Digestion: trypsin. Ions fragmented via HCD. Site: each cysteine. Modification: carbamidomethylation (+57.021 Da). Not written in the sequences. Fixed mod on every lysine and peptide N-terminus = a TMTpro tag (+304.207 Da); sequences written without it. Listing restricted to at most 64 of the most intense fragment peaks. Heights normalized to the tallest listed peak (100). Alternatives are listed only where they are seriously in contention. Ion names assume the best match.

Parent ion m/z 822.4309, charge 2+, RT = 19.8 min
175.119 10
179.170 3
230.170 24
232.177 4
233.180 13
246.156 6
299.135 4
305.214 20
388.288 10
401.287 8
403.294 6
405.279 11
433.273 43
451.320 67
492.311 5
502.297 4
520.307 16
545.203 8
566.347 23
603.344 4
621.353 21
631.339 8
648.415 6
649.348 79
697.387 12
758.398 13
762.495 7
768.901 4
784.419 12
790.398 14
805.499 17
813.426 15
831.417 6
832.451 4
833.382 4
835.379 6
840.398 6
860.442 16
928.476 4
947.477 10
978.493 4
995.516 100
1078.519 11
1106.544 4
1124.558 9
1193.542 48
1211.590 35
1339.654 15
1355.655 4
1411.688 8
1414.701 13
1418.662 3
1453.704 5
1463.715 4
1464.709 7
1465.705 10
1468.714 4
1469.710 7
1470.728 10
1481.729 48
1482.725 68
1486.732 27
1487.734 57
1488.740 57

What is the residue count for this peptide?
9 residues.

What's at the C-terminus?
That is lysine (K).

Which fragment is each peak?
451.320: y1, 566.347: y2, 697.387: y3, 784.419: y4, 995.516: y6, 1124.558: y7, 1211.590: y8, 433.273: b1, 520.307: b2, 649.348: b3, 860.442: b5, 947.477: b6, 1078.519: b7, 1193.542: b8, 978.493: y6-NH3, 1106.544: y7-H2O, 502.297: b2-H2O, 631.339: b3-H2O, 405.279: a1, 492.311: a2, 621.353: a3, 832.451: a5, 813.426: parent-H2O^2, 299.135: int(PNS), 545.203: int(PNSMD), 305.214: whole tag

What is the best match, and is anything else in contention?
QSEPNSMDK
Confidence in the match: 99%